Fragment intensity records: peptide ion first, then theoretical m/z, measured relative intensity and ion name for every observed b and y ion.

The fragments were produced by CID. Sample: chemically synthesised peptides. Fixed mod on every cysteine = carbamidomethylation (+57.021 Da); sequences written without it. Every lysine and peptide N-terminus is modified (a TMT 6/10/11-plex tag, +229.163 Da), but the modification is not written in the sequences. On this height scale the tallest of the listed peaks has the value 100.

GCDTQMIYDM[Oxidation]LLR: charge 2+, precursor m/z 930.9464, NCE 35
548.3225;31% (y_4), 562.2493;100% (b_3), 663.2969;6% (b_4), 791.3555;19% (b_5), 826.4128;12% (y_6)
922.3960;12% (b_6), 1035.4801;38% (b_7), 1198.5958;12% (y_9), 1299.6436;44% (y_10), 1313.5703;100% (b_9)
1460.6057;6% (b_10), 1686.7739;6% (b_12)

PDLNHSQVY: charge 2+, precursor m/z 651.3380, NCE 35
403.7216;5% (b_5^2), 409.2082;2% (y_3), 442.2499;9% (b_2), 447.2375;9% (b_6^2), 488.2302;21% (y_8^2)
496.2402;5% (y_4), 511.2668;74% (b_7^2), 555.3340;2% (b_3), 560.8011;100% (b_8^2), 633.2991;27% (y_5)
669.3769;5% (b_4), 806.4358;11% (b_5), 860.4261;3% (y_7), 893.4678;8% (b_6)

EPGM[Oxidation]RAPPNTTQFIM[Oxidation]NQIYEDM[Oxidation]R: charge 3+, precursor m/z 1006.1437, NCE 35
322.1544;15% (y_2), 359.2128;8% (b_1), 763.3851;8% (b_12^2), 836.9194;8% (b_13^2), 887.4606;8% (b_6)
893.4614;15% (b_14^2), 966.9791;15% (b_15^2), 968.4324;8% (y_15^2), 970.4299;85% (y_7), 984.5134;31% (b_7)
1088.0299;8% (b_17^2), 1144.5719;15% (b_18^2), 1226.1035;8% (b_19^2), 1290.6249;8% (b_20^2), 1329.6091;31% (y_22^2)
1348.1383;100% (b_21^2), 1421.6560;8% (b_22^2)

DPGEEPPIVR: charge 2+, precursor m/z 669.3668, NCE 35
274.1874;1% (y_2), 345.1971;59% (b_1), 442.2499;1% (b_2), 497.2718;1% (y_9^2), 499.2714;3% (b_3)
581.3770;100% (y_5), 628.3140;25% (b_4), 710.4196;12% (y_6), 757.3566;76% (b_5), 839.4622;2% (y_7)
854.4093;2% (b_6), 896.4836;2% (y_8), 993.5364;99% (y_9), 1064.5461;7% (b_8), 1163.6146;8% (b_9)